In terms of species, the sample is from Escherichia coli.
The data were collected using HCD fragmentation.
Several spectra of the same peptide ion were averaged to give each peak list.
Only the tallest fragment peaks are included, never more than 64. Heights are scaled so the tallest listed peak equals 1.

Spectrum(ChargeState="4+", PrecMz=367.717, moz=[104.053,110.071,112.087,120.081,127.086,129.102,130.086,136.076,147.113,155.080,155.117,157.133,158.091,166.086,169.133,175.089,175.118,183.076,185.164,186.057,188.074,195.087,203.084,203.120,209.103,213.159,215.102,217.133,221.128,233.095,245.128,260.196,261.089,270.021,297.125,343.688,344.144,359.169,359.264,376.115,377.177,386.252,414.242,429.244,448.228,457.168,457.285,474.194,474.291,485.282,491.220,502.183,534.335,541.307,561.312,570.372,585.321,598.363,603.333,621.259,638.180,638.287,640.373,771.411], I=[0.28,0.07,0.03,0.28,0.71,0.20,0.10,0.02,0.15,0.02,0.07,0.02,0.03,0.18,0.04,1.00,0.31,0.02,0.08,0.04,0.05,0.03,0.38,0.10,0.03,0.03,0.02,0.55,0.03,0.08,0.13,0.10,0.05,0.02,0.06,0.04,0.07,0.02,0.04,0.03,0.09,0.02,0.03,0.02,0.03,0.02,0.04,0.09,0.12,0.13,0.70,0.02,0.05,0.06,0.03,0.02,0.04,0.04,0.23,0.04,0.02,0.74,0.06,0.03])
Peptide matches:
1. TRGVAIVMVGHVTK, fairly high
Chemical formula: C64H114N20O17S
Monoisotopic mass: 1466.8392 Da
Source protein: DNA repair protein RadA (radA, P24554)
Position in protein: 210-223
Organism: Escherichia coli
Order not fixed by the main ion series: T1-G3, G10-H11, V12-T13
Assigned peaks: imm. M (104.053), imm. H (110.071), imm. R-NH3 (112.087), y1-H2O (129.102), y1-NH3 (130.086), y1 (147.113), b3++ (158.091), a4 (386.252), b4 (414.242), a5 (457.285), b5 (485.282), y5 (541.307), b11++ (561.312), a6 (570.372), b6 (598.363), y6 (640.373), y7 (771.411)